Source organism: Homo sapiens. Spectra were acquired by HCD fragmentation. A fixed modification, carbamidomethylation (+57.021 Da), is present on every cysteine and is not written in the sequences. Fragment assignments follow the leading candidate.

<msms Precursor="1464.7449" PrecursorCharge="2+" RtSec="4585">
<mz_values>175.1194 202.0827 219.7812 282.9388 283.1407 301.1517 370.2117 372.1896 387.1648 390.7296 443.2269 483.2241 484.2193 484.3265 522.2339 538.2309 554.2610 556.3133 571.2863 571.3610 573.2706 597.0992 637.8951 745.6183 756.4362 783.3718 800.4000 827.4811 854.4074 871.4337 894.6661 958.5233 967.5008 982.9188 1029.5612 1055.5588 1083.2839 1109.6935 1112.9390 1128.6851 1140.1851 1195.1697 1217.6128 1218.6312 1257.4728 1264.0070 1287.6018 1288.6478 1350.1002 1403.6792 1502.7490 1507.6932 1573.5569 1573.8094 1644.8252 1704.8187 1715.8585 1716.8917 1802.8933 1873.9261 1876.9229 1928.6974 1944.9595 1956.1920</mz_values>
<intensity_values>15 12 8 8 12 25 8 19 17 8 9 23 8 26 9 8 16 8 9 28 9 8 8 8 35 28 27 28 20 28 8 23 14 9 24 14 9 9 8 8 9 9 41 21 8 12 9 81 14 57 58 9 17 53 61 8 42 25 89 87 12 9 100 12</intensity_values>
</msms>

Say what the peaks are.
y21 = 1944.9595 | y19 = 1802.8933 | y20 = 1873.9261 | y13 = 1288.6478 | y17 = 1644.8252 | y15 = 1502.7490 | y14 = 1403.6792 | y16 = 1573.8094 | y18 = 1715.8585 | y12 = 1217.6128 | y7 = 756.4362 | b8-NH3 = 783.3718 | b9 = 871.4337 | y8 = 827.4811 | y5 = 571.3610 | b8 = 800.4000 | y4 = 484.3265 | b3 = 301.1517 | y10 = 1029.5612 | y9 = 958.5233 | b9-NH3 = 854.4074 | internal VQSG = 372.1896 | internal QSGN = 387.1648 | y1 = 175.1194 | b11 = 1055.5588 | b10-NH3 = 967.5008 | b2 = 202.0827 | b3-H2O = 283.1407 | b6 = 573.2706

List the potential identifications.
NSVQSGNLALAASAAAVDAGMAMAGQSPVLR [99%]

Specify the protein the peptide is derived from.
Polypyrimidine tract-binding protein 1 (PTBP1, P26599), residues 155 to 185.

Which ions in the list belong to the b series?
b2, b3, b6, b8, b9 and b11.